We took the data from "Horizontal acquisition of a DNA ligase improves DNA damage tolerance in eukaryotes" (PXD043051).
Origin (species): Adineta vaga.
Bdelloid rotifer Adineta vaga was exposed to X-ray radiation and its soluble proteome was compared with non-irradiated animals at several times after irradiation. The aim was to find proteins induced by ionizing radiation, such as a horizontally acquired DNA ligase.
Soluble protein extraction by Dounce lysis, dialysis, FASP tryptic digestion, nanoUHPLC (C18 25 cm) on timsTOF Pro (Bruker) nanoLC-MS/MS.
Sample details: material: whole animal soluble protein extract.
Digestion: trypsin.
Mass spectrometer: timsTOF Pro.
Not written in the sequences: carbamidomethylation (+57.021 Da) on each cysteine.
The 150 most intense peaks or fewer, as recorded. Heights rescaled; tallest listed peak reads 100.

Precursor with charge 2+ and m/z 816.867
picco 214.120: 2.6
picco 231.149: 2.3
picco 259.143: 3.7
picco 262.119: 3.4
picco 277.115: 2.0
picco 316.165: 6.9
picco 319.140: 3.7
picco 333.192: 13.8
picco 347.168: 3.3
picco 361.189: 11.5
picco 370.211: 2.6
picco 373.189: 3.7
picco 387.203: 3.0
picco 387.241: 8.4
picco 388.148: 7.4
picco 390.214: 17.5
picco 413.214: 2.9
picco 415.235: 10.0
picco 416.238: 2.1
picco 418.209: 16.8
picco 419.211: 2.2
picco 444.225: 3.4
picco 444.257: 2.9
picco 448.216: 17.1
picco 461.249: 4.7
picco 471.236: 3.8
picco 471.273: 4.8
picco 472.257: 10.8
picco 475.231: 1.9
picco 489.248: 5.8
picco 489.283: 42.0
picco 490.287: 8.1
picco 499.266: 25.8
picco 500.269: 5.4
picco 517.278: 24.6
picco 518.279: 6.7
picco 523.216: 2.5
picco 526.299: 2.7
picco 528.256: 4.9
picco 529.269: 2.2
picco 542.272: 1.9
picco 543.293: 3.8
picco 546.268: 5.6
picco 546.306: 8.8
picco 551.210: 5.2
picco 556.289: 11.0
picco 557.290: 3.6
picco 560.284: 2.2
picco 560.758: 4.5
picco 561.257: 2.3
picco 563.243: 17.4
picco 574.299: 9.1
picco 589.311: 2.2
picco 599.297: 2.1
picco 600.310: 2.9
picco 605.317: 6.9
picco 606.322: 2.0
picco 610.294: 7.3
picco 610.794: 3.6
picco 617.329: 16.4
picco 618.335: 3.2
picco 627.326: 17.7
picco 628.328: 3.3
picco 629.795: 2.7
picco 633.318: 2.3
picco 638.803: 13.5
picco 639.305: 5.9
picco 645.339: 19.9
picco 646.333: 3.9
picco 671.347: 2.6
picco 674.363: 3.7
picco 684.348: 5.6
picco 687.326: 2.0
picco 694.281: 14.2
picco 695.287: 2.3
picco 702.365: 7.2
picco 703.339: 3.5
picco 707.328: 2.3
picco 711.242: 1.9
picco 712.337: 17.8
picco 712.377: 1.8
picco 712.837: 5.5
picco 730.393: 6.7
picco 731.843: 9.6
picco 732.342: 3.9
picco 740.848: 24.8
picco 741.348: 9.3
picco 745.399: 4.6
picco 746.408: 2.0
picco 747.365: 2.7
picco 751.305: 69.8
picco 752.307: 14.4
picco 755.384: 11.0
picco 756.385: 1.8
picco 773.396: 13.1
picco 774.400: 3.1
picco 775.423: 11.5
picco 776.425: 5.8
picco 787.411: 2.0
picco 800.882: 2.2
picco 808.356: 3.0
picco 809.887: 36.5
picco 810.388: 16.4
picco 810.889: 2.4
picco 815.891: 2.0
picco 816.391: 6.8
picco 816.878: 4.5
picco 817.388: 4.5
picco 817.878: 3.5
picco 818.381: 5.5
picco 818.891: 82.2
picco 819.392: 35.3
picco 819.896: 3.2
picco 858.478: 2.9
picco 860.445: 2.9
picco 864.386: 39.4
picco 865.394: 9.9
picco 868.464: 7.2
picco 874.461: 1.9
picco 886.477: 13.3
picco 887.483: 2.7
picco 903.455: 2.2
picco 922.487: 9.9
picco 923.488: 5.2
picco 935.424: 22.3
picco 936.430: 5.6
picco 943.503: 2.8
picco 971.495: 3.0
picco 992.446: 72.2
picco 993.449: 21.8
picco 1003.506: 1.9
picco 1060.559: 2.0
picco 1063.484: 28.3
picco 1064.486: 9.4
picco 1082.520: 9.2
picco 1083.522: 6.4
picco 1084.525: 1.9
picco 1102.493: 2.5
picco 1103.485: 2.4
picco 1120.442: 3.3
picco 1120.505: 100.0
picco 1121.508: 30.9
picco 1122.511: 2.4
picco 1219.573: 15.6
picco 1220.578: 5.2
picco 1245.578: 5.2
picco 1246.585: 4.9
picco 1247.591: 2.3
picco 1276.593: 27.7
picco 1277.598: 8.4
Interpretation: DSGQYCFGIDETLK [strong, 90%]
Modified residues: only the fixed ones | Elemental formula: C70H105N17O26S | Share of listed intensity explained: 6% | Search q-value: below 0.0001 | Residues whose order the peaks leave open: D1-G3, G8-I9, D10-K14
Identified fragments: 605.317 = y5; 775.423 = y7; 922.487 = y8; 1082.520 = y9; 1245.578 = y10; 687.326 = y11 2+; 388.148 = b4; 551.210 = b5; 711.242 = b6; 707.328 = y12-NH3 2+; 523.216 = a5; 808.356 = prec-NH3 2+; 606.322 = y5 iso1; 776.425 = y7 iso1; 923.488 = y8 iso1; 1083.522 = y9 iso1; 1084.525 = y9 iso2; 1246.585 = y10 iso1; 1247.591 = y10 iso2